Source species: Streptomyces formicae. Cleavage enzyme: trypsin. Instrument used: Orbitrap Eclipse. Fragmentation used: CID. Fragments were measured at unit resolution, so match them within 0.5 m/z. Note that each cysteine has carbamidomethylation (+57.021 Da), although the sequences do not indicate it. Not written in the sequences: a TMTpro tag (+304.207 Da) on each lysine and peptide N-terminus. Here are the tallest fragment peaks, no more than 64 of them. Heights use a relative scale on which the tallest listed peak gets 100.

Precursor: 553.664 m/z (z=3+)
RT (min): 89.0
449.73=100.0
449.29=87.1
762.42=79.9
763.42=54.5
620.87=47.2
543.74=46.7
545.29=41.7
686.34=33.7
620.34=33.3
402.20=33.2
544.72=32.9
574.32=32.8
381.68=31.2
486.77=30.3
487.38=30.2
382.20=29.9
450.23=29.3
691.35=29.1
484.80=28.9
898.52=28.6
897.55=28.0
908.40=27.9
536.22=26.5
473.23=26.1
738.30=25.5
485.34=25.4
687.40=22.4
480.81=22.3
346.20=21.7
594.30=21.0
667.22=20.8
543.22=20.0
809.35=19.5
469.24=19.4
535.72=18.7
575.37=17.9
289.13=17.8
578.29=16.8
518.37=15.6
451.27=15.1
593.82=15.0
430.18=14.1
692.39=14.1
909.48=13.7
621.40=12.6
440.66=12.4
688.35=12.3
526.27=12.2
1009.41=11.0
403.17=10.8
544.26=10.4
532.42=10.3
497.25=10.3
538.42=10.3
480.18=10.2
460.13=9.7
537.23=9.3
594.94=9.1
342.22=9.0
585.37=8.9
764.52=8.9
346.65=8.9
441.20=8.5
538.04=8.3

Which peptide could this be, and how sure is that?
GDTIAPLITALNR, probability 99%

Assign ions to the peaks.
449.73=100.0 y(8)^2
449.29=87.1 unassigned
762.42=79.9 b(5)
763.42=54.5 unassigned
620.87=47.2 unassigned
543.74=46.7 b(8)^2
545.29=41.7 unassigned
686.34=33.7 b(11)^2
620.34=33.3 b(10)-H2O^2
402.20=33.2 y(3)
544.72=32.9 unassigned
574.32=32.8 y(5)
381.68=31.2 unassigned
486.77=30.3 b(7)^2
487.38=30.2 unassigned
382.20=29.9 unassigned
450.23=29.3 unassigned
691.35=29.1 b(4)
484.80=28.9 y(9)^2
898.52=28.6 unassigned
897.55=28.0 y(8)
908.40=27.9 unassigned
536.22=26.5 unassigned
473.23=26.1 y(4)
738.30=25.5 unassigned
485.34=25.4 unassigned
687.40=22.4 unassigned
480.81=22.3 unassigned
346.20=21.7 unassigned
594.30=21.0 b(9)^2
667.22=20.8 unassigned
543.22=20.0 unassigned
809.35=19.5 unassigned
469.24=19.4 unassigned
535.72=18.7 unassigned
575.37=17.9 unassigned
289.13=17.8 y(2)
578.29=16.8 b(3)
518.37=15.6 unassigned
451.27=15.1 unassigned
593.82=15.0 unassigned
430.18=14.1 b(6)^2
692.39=14.1 b(4)+i
909.48=13.7 unassigned
621.40=12.6 unassigned
440.66=12.4 unassigned
688.35=12.3 unassigned
526.27=12.2 unassigned
1009.41=11.0 unassigned
403.17=10.8 y(3)+i
544.26=10.4 unassigned
532.42=10.3 unassigned
497.25=10.3 unassigned
538.42=10.3 unassigned
480.18=10.2 unassigned
460.13=9.7 unassigned
537.23=9.3 unassigned
594.94=9.1 unassigned
342.22=9.0 unassigned
585.37=8.9 unassigned
764.52=8.9 unassigned
346.65=8.9 unassigned
441.20=8.5 unassigned
538.04=8.3 unassigned

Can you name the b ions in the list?
b3, b4, b5, b6, b7, b8, b9 and b11.